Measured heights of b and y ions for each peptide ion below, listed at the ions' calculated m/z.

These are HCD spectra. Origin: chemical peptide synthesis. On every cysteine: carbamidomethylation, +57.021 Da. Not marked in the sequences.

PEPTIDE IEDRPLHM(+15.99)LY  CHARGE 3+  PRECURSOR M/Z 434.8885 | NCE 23
1. 182.08[11%] y1
2. 243.13[6%] b2
3. 295.17[3%] y2
4. 431.23[7%] b7(2+)
5. 442.20[3%] y3
6. 473.25[4%] y7(2+)
7. 504.75[37%] b8(2+)
8. 530.77[32%] y8(2+)
9. 561.29[18%] b9(2+)
10. 579.26[1%] y4
11. 595.29[100%] y9(2+)
12. 611.31[1%] b5
13. 789.40[1%] y6

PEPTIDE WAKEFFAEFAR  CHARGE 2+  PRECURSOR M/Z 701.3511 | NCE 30
1. 175.12[14%] y1
2. 246.16[4%] y2
3. 258.12[16%] b2
4. 386.22[8%] b3
5. 393.22[14%] y3
6. 515.26[29%] b4
7. 522.27[11%] y4
8. 572.79[100%] y9(2+)
9. 593.30[29%] y5
10. 608.31[30%] y10(2+)
11. 662.33[8%] b5
12. 740.37[49%] y6
13. 809.40[4%] b6
14. 880.44[2%] b7
15. 887.44[84%] y7
16. 1009.48[1%] b8
17. 1016.48[99%] y8
18. 1144.58[34%] y9
19. 1215.62[13%] y10

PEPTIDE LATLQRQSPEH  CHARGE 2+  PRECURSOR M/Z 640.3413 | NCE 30
1. 156.08[100%] y1
2. 185.13[16%] b2
3. 285.12[4%] y2
4. 286.18[13%] b3
5. 382.17[43%] y3
6. 441.21[2%] y7(2+)
7. 449.76[2%] b8(2+)
8. 469.20[9%] y4
9. 497.76[13%] y8(2+)
10. 548.28[48%] y9(2+)
11. 562.81[3%] b10(2+)
12. 583.80[27%] y10(2+)
13. 597.26[3%] y5
14. 683.42[7%] b6
15. 753.36[10%] y6
16. 811.48[10%] b7
17. 881.42[17%] y7
18. 898.51[41%] b8
19. 994.51[12%] y8
20. 1095.55[14%] y9
21. 1124.61[71%] b10

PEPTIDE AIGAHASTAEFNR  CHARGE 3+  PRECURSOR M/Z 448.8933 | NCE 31
1. 175.12[46%] y1
2. 185.13[30%] b2
3. 218.62[2%] y3(2+)
4. 242.15[4%] b3
5. 289.16[15%] y2
6. 355.19[1%] b8(2+)
7. 369.18[2%] y6(2+)
8. 436.23[64%] y3
9. 450.25[8%] b5
10. 516.75[89%] y9(2+)
11. 521.28[6%] b6
12. 552.27[8%] y10(2+)
13. 565.27[51%] y4
14. 580.78[100%] y11(2+)
15. 608.32[6%] b7
16. 636.31[29%] y5
17. 637.32[29%] y12(2+)
18. 709.36[6%] b8
19. 737.36[24%] y6
20. 780.40[4%] b9
21. 824.39[75%] y7
22. 895.43[73%] y8
23. 909.44[2%] b10
24. 1032.49[2%] y9

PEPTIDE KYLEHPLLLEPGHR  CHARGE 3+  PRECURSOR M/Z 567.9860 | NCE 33
1. 175.12[37%] y1
2. 233.63[17%] y4(2+)
3. 336.18[9%] b5(2+)
4. 369.20[6%] y3
5. 384.71[9%] b6(2+)
6. 441.25[26%] b7(2+)
7. 466.25[100%] y4
8. 497.79[20%] b8(2+)
9. 516.30[14%] y9(2+)
10. 534.29[6%] b4
11. 554.33[6%] b9(2+)
12. 584.83[6%] y10(2+)
13. 595.29[23%] y5
14. 671.35[40%] b5
15. 705.90[6%] y12(2+)
16. 708.38[37%] y6
17. 787.43[20%] y13(2+)
18. 821.46[34%] y7
19. 881.49[6%] b7
20. 934.55[9%] y8
21. 994.57[6%] b8
22. 1031.60[20%] y9

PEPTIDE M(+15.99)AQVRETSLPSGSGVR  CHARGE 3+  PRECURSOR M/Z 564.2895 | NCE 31
1. 175.12[9%] y1
2. 219.08[3%] b2
3. 330.18[50%] y7(2+)
4. 331.21[2%] y3
5. 347.14[3%] b3
6. 366.18[3%] b6(2+)
7. 386.72[2%] y8(2+)
8. 416.70[4%] b7(2+)
9. 418.24[1%] y4
10. 460.22[6%] b8(2+)
11. 475.26[15%] y5
12. 545.28[2%] y11(2+)
13. 562.29[40%] y6
14. 602.31[1%] b5
15. 623.33[8%] y12(2+)
16. 637.31[1%] b12(2+)
17. 659.35[100%] y7
18. 672.87[5%] y13(2+)
19. 731.35[3%] b6
20. 736.89[12%] y14(2+)
21. 772.43[8%] y8
22. 832.40[2%] b7
23. 859.46[2%] y9
24. 919.43[21%] b8
25. 1032.51[18%] b9

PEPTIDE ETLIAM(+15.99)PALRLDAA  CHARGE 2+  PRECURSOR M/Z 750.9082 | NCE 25
1. 161.09[2%] y2
2. 231.10[10%] b2
3. 344.18[40%] b3
4. 457.27[15%] b4
5. 487.26[4%] y9(2+)
6. 522.78[3%] y10(2+)
7. 528.30[11%] b5
8. 545.30[14%] y5
9. 579.32[5%] y11(2+)
10. 635.86[7%] y12(2+)
11. 658.39[4%] y6
12. 670.87[3%] b12(2+)
13. 675.34[13%] b6
14. 706.38[4%] b13(2+)
15. 729.43[5%] y7
16. 826.48[100%] y8
17. 956.51[5%] b9
18. 973.51[36%] y9
19. 1044.55[63%] y10
20. 1112.61[4%] b10
21. 1157.63[13%] y11
22. 1270.72[4%] y12

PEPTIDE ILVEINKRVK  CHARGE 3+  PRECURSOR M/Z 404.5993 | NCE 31
1. 147.11[18%] y1
2. 227.18[14%] b2
3. 246.18[3%] y2
4. 322.71[3%] y5(2+)
5. 379.26[25%] y6(2+)
6. 402.28[9%] y3
7. 443.78[42%] y7(2+)
8. 493.31[100%] y8(2+)
9. 530.38[8%] y4
10. 549.85[64%] y9(2+)
11. 644.42[28%] y5
12. 757.50[27%] y6
13. 886.55[25%] y7
14. 985.62[2%] y8

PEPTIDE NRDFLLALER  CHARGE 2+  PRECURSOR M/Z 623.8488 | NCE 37
1. 175.12[100%] y1
2. 271.15[13%] b2
3. 304.16[7%] y2
4. 380.21[3%] b6(2+)
5. 386.18[17%] b3
6. 415.73[2%] b7(2+)
7. 417.25[9%] y3
8. 488.28[23%] y4
9. 533.25[5%] b4
10. 566.83[5%] y9(2+)
11. 601.37[32%] y5
12. 646.33[21%] b5
13. 714.45[23%] y6
14. 759.41[24%] b6
15. 830.45[40%] b7
16. 861.52[30%] y7
17. 943.54[17%] b8
18. 976.55[37%] y8
19. 1072.58[22%] b9

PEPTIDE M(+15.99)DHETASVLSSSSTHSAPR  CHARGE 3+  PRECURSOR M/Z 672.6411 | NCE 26
1. 263.07[8%] b2
2. 272.17[15%] y2
3. 343.21[15%] y3
4. 378.19[23%] y7(2+)
5. 421.71[15%] y8(2+)
6. 430.24[46%] y4
7. 465.23[23%] y9(2+)
8. 500.72[23%] b9(2+)
9. 508.74[54%] y10(2+)
10. 544.24[15%] b10(2+)
11. 565.28[46%] y11(2+)
12. 567.30[38%] y5
13. 668.35[23%] y6
14. 693.85[15%] y14(2+)
15. 744.38[23%] y15(2+)
16. 755.38[46%] y7
17. 788.29[15%] b7
18. 808.90[15%] y16(2+)
19. 837.36[54%] b16(2+)
20. 842.41[46%] y8
21. 887.36[85%] b8
22. 929.44[85%] y9
23. 1000.44[23%] b9
24. 1016.48[100%] y10